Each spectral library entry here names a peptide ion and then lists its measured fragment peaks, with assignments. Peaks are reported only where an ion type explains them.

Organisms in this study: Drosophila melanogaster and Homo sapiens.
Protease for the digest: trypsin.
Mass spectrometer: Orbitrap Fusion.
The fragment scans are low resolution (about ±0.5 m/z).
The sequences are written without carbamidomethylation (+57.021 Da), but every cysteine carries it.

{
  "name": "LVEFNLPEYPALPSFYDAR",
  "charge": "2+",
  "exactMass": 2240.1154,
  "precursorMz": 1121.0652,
  "peaks": {"185.2": [1953, "a2"], "213.2": [2905, "b2"], "246.1": [5005, "y2"], "342.1": [2986, "b3"], "461.2": [1189, "a4"], "471.2": [978, "b4-H2O"], "489.2": [1009, "b4"], "586.2": [2529, "b5-NH3"], "587.2": [944, "b5-NH3 M+1"], "603.2": [2717, "b5"], "671.2": [3591, "y5"], "672.2": [1362, "y5 M+1"], "699.3": [1362, "b6-NH3"], "716.3": [3330, "b6"], "855.3": [10000, "y7"], "856.3": [4397, "y7 M+1"], "1112.1": [1039, "precursor-H2O²⁺"], "1136.5": [9326, "y10"], "1137.5": [5586, "y10 M+1"], "1299.5": [912, "y11"], "1525.6": [2437, "y13"]}
}
Confidence: secure

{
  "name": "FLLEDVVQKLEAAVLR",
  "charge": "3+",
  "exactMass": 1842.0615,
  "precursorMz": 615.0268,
  "peaks": {"120.1": [10000, "immonium F"], "175.0": [1342, "y1"], "233.1": [8213, "a2"], "243.1": [1132, "b2-H2O"], "261.0": [7979, "b2"], "450.6": [1565, "y8²⁺"], "529.3": [1593, "y5"], "658.2": [3052, "y6"], "670.9": [3196, "y12²⁺"], "735.3": [3000, "y13²⁺"], "771.3": [2252, "y7"], "792.0": [8491, "y14²⁺"], "848.4": [2194, "y15²⁺"], "899.4": [3328, "y8"], "1027.5": [1913, "y9"]}
}
Confidence: secure

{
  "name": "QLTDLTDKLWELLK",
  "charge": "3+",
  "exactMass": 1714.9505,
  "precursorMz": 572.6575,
  "peaks": {"129.1": [6924, "y1-H2O"], "147.1": [3691, "y1"], "159.1": [1240, "immonium W"], "214.2": [3049, "a2"], "225.1": [1752, "b2-NH3"], "242.1": [1212, "b2"], "260.1": [2695, "y2"], "326.1": [1467, "b3-NH3"], "373.2": [1462, "y3"], "440.2": [1941, "b4-H2O"], "465.3": [2395, "y7²⁺"], "502.3": [1266, "y4"], "522.7": [1153, "y8²⁺"], "553.3": [1554, "b5-H2O"], "566.7": [10000, "precursor-H2O³⁺"], "629.8": [4358, "y10²⁺"], "655.2": [919, "b6-NH3"], "663.4": [1556, "b11-H2O²⁺"], "687.3": [5430, "y11²⁺"], "737.9": [4192, "y12²⁺"], "769.3": [2751, "b7-H2O"], "770.3": [1469, "b7-H2O M+1"], "794.3": [1179, "y13²⁺"], "801.4": [2812, "y6"], "802.5": [1525, "y6 M+1"], "929.4": [1057, "y7"], "1044.5": [1395, "y8"], "1045.4": [867, "y8 M+1"]}
}
Confidence: secure

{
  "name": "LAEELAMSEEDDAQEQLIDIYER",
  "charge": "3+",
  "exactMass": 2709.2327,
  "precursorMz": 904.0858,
  "peaks": {"136.1": [1875, "immonium Y"], "175.1": [2524, "y1"], "185.1": [3376, "b2"], "304.2": [1473, "y2"], "314.1": [1360, "b3"], "425.2": [1417, "b4-H2O"], "443.1": [3044, "b4"], "467.2": [6885, "y3"], "468.1": [1390, "y3 M+1"], "528.2": [1106, "a5"], "556.2": [1687, "b5"], "580.2": [4932, "y4"], "581.3": [2096, "y4 M+1"], "627.2": [3357, "b6"], "628.2": [1736, "b6 M+1"], "695.3": [10000, "y5"], "696.2": [3550, "y5 M+1"], "758.3": [2629, "b7"], "759.3": [1442, "b7 M+1"], "808.4": [8916, "y6"], "809.3": [3811, "y6 M+1"], "921.4": [5195, "y7"], "922.4": [2908, "y7 M+1"], "1049.4": [3562, "y8"], "1050.5": [2119, "y8 M+1"], "1178.5": [2617, "y9"]}
}
Confidence: secure

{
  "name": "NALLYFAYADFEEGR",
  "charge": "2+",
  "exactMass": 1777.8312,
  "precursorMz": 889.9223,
  "peaks": {"120.1": [2825, "immonium F"], "136.1": [1659, "immonium Y"], "158.0": [1611, "a2 or y1-NH3"], "169.1": [3909, "b2-NH3"], "175.1": [1272, "y1"], "186.1": [3604, "b2"], "271.2": [1586, "a3"], "282.1": [1226, "b3-NH3"], "299.1": [10000, "b3"], "412.2": [2021, "b4"], "490.2": [1052, "y4"], "637.3": [3401, "y5"], "638.1": [1372, "y5 M+1"], "752.3": [2031, "y6"], "823.3": [1979, "y7"], "824.4": [1147, "y7 M+1"], "986.4": [2996, "y8"], "987.3": [2218, "y8 M+1"], "1057.3": [3403, "y9"], "1058.3": [2257, "y9 M+1"], "1204.4": [3523, "y10"], "1205.4": [2686, "y10 M+1"]}
}
Confidence: secure